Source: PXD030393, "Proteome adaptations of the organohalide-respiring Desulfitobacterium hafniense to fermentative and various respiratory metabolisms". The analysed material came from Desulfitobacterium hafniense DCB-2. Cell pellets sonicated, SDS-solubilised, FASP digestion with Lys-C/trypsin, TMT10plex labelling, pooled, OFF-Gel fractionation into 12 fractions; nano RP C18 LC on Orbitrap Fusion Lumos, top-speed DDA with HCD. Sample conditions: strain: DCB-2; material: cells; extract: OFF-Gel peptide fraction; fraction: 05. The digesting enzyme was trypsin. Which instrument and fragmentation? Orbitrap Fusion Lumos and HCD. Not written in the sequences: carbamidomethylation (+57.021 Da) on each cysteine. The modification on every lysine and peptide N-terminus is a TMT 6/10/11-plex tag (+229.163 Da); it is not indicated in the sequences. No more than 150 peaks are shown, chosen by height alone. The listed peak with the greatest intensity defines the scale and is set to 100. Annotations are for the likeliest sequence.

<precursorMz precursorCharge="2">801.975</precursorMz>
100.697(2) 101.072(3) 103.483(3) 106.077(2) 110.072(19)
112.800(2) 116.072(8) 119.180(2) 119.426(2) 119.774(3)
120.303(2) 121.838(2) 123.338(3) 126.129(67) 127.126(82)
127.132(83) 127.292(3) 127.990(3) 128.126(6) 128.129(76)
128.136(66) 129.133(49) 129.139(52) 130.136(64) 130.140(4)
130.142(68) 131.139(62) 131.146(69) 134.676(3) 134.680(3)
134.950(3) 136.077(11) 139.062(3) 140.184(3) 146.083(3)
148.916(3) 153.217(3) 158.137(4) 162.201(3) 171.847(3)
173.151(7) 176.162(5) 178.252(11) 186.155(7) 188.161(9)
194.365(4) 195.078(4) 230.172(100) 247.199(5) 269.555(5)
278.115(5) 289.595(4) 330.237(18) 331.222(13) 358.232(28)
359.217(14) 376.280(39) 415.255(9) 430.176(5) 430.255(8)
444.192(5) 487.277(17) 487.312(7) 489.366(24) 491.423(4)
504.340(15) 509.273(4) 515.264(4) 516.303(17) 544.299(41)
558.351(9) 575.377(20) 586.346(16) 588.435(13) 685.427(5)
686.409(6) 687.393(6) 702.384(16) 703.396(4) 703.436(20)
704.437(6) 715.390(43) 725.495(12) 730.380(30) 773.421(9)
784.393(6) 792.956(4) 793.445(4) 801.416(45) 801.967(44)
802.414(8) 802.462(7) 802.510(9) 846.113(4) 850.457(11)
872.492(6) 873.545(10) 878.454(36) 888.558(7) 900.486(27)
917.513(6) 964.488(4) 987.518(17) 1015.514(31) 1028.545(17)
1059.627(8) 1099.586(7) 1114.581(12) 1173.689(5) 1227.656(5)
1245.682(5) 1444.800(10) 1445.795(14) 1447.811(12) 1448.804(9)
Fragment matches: H immonium (110.07), reporter ion (126.13), reporter ion (127.13), reporter ion (127.13), reporter ion (128.13), reporter ion (128.13), reporter ion (128.14), reporter ion (129.13), reporter ion (129.14), reporter ion (130.14), reporter ion (130.14), reporter ion (130.14), reporter ion (131.14), reporter ion (131.15), Y immonium (136.08), whole tag (230.17), a1 (331.22), b1 (359.22), y1 (376.28), EYH internal (430.18), b2 (430.26), b3 (487.28), y2 (489.37), a4 (558.35), b4 (586.35), y3 (588.44), a5 (687.39), b5 (715.39), y4 (725.50), a6 (850.46), b6 (878.45), y5 (888.56), a7 (987.52), b7 (1015.51), b8 (1114.58), y8 (1173.69)
Likeliest peptide: Q(deam)AGVEYHVLK
Estimated confidence: very likely
Mods: deamidation on Q1 | Formula: C68[13C]8H121N15[15N]2O20 | Intensity explained: 64% | Bond coverage: 9 of 9 | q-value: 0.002 | Protein match: Large ribosomal subunit protein uL10 (rplJ, B8G1V2) | Protein's organism: Desulfitobacterium hafniense | Measured neutral mass: 1601.935 Da